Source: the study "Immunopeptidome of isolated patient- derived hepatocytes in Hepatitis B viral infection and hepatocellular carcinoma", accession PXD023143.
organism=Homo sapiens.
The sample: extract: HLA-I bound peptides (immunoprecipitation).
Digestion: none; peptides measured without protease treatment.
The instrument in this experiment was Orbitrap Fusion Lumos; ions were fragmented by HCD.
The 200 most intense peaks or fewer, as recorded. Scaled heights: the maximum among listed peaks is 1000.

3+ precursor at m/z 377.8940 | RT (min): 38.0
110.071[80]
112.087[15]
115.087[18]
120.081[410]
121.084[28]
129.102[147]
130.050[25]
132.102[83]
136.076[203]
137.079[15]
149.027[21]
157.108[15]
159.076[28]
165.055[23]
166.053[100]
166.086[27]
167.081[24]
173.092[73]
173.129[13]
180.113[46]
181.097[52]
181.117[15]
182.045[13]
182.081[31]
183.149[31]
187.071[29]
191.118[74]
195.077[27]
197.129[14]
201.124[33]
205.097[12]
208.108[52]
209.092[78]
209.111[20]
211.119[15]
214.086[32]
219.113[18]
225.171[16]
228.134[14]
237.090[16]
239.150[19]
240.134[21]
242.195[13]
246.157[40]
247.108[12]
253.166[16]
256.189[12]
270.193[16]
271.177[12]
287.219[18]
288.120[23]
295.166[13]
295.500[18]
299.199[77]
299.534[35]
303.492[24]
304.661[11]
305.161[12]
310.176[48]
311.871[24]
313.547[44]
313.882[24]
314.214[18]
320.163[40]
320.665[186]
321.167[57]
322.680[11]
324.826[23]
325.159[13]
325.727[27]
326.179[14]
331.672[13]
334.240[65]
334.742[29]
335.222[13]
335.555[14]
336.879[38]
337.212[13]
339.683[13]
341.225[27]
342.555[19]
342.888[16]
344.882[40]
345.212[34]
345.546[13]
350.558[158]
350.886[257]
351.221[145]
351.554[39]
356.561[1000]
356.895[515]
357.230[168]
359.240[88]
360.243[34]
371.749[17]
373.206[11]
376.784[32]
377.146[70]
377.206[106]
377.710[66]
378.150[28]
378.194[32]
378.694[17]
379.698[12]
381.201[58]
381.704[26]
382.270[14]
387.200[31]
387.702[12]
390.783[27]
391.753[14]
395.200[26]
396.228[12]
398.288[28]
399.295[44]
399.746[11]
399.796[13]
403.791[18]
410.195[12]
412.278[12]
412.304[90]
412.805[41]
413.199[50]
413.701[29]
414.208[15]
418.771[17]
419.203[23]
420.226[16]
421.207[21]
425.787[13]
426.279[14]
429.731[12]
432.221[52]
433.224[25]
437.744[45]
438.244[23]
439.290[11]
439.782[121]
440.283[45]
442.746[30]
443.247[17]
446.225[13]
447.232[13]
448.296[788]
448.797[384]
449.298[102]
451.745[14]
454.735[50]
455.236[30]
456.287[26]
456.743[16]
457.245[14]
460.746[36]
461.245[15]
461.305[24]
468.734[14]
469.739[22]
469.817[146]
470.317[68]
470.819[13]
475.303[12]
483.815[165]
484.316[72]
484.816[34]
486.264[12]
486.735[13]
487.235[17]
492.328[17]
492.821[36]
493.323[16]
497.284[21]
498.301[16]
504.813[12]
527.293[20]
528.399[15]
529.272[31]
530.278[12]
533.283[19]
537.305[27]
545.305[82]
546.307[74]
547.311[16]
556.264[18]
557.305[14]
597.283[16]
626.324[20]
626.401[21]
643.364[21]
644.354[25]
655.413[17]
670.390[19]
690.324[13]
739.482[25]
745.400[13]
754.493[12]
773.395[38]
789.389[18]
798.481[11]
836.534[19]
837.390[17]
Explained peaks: 166.053 y1 +M(ox), 237.090 y2 +A, 270.193 b2 +RL, 398.288 b3 +K, 256.189 b4++ +I, 334.240 b5++ +R, 390.783 b6++ +I, 448.296 b7++ +D, 483.815 b8++ +A, 173.092 y2-CH4SO, 288.120 y3-CH4SO, 557.305 y5-CH4SO, 670.390 y6-CH4SO, 798.481 y7-CH4SO, 253.166 b2-NH3, 325.727 b5-NH3++, 382.270 b6-NH3++, 439.290 b7-H2O++, 439.782 b7-NH3++, 475.303 b8-NH3++, 242.195 a2, 356.561 prec-CH4SO+++, 498.301 int IRID, 112.087 imm(R-NH3), 334.742 b5++ isotope, 356.895 prec-CH4SO+++ isotope, 357.230 prec-CH4SO+++ 2nd isotope, 440.283 b7-NH3++ isotope, 448.797 b7++ isotope, 449.298 b7++ 2nd isotope, 484.316 b8++ isotope, 484.816 b8++ 2nd isotope
Leading candidate: RLKIRIDAM(ox)
Confidence: 99%
Mods: oxidation on M9
Formula: C48H90N16O13S
Calculated mass: 1130.6594 Da
Precursor mass error: +0.7 ppm
Share of listed intensity explained: 40%
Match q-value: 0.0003
Taxon: Homo sapiens
Observed mass: 1130.660 Da
Residues the ladder does not order: R1-L2